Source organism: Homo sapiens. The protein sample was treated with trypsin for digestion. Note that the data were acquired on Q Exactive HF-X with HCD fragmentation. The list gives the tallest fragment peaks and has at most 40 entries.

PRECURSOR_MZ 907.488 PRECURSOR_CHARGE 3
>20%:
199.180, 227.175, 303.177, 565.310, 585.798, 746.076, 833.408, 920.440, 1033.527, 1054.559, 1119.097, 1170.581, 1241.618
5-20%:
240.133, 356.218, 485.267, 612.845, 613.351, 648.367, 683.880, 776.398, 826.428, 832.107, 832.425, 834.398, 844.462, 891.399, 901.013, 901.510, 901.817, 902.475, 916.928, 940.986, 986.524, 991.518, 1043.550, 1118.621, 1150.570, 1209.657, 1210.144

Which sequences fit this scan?
LIEEKGAVEALAAALAHISGATSVDQR
Match probability: 0.99

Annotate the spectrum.
199.18 -> a2 | 227.18 -> b2 | 303.18 -> y2 | 356.22 -> b3 | 485.27 -> b4 | 585.80 -> y11++ | 612.85 -> b12++ | 613.35 -> b5 | 648.37 -> b13++ | 683.88 -> b14++ | 776.40 -> y7 | 832.43 -> y17-NH3++ | 833.41 -> y8 | 844.46 -> b17++ | 901.01 -> b18++ | 901.51 -> b18++ M+1 | 901.82 -> parent-NH3+++ | 920.44 -> y9 | 940.99 -> y19++ | 1033.53 -> y10 | 1054.56 -> y22++ | 1118.62 -> y23++ | 1170.58 -> y11 | 1209.66 -> b25++ | 1241.62 -> y12

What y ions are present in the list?
y2, y7, y8, y9, y10, y11, y12, y19, y22 and y23.